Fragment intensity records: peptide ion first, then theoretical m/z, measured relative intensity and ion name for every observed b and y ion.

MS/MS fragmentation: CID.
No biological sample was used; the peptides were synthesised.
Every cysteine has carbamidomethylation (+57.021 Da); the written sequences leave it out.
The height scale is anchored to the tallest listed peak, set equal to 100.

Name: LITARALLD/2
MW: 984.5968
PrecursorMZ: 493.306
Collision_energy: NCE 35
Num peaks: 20
227.175 25 b2
247.129 23 y2
313.703 2 b6++
328.223 4 b3
329.698 3 y6++
360.213 4 y3
370.245 12 b7++
380.222 4 y7++
399.260 2 b4
426.787 69 b8++
431.250 6 y4
436.764 4 y8++
555.361 10 b5
587.351 5 y5
626.398 9 b6
658.388 8 y6
739.482 66 b7
759.436 100 y7
852.567 14 b8
872.520 2 y8

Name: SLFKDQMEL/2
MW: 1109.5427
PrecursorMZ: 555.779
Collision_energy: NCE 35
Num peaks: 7
201.123 20 b2
425.710 80 b7++
476.287 20 b4
490.231 100 b8++
850.413 40 b7
910.434 60 y7
979.455 40 b8

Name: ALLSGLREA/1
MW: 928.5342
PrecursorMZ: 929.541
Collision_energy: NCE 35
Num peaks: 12
298.213 1 b3
375.199 3 y3
385.245 2 b4
442.266 10 b5
488.283 3 y4
545.304 7 y5
555.350 8 b6
632.336 8 y6
711.451 54 b7
745.420 7 y7
840.494 41 b8
858.504 100 y8

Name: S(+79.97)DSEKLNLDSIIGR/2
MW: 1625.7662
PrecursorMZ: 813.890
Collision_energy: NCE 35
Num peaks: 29
232.140 5 y2
283.033 1 b2
345.224 17 y3
458.309 10 y4
484.210 3 b8++
499.107 3 b4
545.341 90 y5
564.840 23 y10++
585.240 3 b10++
627.202 5 b5
629.362 17 y11++
660.367 32 y6
672.878 100 y12++
698.324 4 b12++
726.835 4 b13++
730.391 49 y13++
740.286 11 b6
773.452 33 y7
854.329 5 b7
887.495 69 y8
967.413 10 b8
1000.579 66 y9
1082.440 23 b9
1128.674 16 y10
1169.472 2 b10
1257.716 4 y11
1282.556 4 b11
1395.640 4 b12
1452.662 2 b13